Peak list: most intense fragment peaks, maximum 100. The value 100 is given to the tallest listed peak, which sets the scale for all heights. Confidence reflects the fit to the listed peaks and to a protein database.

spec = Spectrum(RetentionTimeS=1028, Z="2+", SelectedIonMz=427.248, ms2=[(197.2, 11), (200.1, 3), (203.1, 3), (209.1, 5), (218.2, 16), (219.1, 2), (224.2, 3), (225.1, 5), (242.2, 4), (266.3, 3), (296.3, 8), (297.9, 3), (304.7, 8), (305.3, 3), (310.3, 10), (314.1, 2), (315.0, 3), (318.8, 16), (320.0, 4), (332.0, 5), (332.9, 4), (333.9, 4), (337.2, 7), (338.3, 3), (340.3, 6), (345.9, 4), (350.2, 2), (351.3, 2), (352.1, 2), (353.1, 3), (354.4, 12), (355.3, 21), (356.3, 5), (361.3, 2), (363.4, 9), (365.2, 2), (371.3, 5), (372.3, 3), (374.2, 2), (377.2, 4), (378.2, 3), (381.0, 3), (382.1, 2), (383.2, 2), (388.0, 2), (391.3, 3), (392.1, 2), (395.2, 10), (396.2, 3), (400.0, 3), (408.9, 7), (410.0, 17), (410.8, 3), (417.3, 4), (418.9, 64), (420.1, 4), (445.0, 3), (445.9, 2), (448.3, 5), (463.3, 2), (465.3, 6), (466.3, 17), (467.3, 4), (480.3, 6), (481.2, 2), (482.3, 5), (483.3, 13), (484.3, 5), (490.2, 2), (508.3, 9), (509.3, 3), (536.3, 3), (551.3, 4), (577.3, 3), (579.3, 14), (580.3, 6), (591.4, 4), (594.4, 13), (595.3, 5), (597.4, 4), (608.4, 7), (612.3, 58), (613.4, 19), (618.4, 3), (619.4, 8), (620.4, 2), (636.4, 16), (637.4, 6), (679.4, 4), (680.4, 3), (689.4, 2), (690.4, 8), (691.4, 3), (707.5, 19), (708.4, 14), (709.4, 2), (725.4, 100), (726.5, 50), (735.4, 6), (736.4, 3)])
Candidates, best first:
1. KLEQHAK, probability 99%
Mods: none
Theoretical neutral mass: 852.4818 Da
Share of listed intensity explained: 52%
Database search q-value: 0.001
Observed mass: 852.481 Da
Order not fixed by the main ion series: none
Fragment ions:
y2 218.2
y3 355.3
y4 483.3
y5 612.3
y6 725.4
y6^2 363.4
b3 371.3
b5 636.4
b5^2 318.8
b6 707.5
y4-NH3 466.3
y5-H2O 594.4
b2-H2O 224.2
b4-NH3 482.3
b5-NH3 619.4
b6-H2O 689.4
b6-NH3 690.4
y3+i 356.3
y4-NH3+i 467.3
y4+i 484.3
y5+i 613.4
b5-NH3+i 620.4
b5+i 637.4
b6-NH3+i 691.4
y6+i 726.5

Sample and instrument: The sample: organism: enrichment culture (Acetobacterium wieringae and Comamonas sp.); material: cells; medium: H2/bicarbonate minimal medium; treatment: no isoprene; time: 10 days. Protease used: trypsin. Recorded with HCD fragmentation (instrument: Orbitrap Fusion Lumos). The fragment scans are low resolution (about ±0.5 m/z).